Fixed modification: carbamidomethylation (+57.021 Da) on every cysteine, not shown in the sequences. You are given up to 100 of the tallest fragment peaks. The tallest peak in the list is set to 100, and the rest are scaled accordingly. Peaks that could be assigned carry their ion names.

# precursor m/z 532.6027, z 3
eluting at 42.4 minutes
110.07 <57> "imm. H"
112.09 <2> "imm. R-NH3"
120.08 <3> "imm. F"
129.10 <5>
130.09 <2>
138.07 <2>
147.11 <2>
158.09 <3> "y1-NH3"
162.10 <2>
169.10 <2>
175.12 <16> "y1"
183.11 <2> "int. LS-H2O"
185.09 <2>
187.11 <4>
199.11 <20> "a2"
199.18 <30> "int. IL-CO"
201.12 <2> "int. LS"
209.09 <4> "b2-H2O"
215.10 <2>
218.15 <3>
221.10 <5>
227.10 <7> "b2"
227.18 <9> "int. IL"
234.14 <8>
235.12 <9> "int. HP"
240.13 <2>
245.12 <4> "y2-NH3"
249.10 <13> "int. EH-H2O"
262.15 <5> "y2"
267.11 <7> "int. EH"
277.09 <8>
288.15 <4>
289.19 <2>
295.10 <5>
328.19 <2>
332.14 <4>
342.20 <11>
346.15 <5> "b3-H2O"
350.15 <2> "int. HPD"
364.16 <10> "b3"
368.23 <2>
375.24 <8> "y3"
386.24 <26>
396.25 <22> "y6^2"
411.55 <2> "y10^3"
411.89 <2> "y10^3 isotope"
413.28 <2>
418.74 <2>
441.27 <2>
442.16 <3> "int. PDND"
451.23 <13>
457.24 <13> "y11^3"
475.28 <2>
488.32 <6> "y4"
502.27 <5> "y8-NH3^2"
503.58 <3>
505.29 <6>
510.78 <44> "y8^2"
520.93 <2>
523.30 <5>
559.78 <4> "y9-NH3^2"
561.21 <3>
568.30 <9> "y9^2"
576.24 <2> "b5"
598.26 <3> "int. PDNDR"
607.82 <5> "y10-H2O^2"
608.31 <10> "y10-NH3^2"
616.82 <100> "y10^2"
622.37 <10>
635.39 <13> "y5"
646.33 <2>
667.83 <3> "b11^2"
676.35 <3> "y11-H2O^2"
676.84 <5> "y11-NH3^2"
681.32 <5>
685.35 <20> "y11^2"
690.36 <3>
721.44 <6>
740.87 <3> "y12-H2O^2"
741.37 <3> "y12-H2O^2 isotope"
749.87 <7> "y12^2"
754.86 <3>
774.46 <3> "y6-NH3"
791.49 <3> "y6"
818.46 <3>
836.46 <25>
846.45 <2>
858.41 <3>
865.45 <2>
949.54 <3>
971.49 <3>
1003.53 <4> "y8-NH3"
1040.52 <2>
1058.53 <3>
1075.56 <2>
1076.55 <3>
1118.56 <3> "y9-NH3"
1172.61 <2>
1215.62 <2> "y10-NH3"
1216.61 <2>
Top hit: PEHPDNDRFILSR (firm)
From protein: Transketolase-like protein 2 (TKTL2, Q9H0I9); Precursor neutral mass: 1594.786 Da; Stretches of unproven order: N6-D7

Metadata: Source organism: Homo sapiens. Fragmentation | HCD.